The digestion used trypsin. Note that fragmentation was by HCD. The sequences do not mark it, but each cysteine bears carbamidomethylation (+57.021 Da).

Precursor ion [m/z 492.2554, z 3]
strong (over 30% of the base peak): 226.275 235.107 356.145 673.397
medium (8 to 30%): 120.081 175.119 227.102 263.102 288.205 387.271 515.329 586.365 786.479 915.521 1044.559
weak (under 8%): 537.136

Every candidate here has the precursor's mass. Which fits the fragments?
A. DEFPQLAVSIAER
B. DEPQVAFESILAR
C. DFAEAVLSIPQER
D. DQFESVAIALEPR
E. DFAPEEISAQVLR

Candidate E.

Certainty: 99%
Matched peaks: y1 175.119 | y2 288.205 | y3 387.271 | y4 515.329 | y5 586.365 | y6 673.397 | y7 786.479 | y8 915.521 | y9 1044.559 | b2 263.102 | a2 235.107 | internal-PE 227.102 | internal-PEE 356.145 | F immonium 120.081